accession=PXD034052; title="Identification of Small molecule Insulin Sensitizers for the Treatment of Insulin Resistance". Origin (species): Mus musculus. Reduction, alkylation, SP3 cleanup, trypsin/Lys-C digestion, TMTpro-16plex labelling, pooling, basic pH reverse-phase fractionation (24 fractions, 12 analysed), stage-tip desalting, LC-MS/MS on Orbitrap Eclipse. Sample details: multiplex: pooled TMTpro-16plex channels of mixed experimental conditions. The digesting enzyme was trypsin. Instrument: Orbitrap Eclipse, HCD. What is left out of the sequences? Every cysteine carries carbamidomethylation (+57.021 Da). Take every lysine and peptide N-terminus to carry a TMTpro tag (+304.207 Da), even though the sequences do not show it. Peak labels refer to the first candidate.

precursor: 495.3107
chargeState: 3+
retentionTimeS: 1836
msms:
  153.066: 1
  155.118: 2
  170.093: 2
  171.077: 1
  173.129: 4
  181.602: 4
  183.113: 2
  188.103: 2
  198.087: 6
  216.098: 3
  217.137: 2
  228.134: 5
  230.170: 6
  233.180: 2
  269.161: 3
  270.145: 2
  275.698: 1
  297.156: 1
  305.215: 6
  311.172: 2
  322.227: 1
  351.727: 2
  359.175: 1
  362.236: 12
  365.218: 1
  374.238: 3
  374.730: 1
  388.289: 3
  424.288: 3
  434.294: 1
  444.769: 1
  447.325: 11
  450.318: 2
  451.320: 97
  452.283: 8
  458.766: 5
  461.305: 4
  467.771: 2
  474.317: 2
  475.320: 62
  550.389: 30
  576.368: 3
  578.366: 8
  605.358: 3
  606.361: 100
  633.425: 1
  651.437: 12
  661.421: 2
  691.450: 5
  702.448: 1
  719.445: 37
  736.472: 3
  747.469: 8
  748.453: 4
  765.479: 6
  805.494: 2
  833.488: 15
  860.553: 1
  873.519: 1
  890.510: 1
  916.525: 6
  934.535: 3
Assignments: 188.103 int NT-CO, 198.087 int NT-H2O, 216.098 int NT, 228.134 int LN, 275.698 y2^2+, 305.215 cleaved tag, 359.175 int MLN, 362.236 b1, 374.238 y4-H2O^2+, 374.730 y4-NH3^2+, 434.294 y1-NH3, 447.325 a2, 451.320 y1, 475.320 b2, 550.389 y2, 578.366 a3, 606.361 b3, 633.425 y3-H2O, 651.437 y3, 691.450 a4, 719.445 b4, 747.469 y4-H2O, 748.453 y4-NH3, 765.479 y4, 805.494 a5, 833.488 b5, 860.553 y5-H2O, 916.525 b6-H2O, 934.535 b6
Top candidate: GIMLNTVK 99%
Molecular formula: C54[13C]14H120N12[15N]4O17S; Bonds covered: 7 of 7; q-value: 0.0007; Protein match: Biorientation of chromosomes in cell division protein 1-like 1 (Bod1l, E9Q6J5); Species: Mus musculus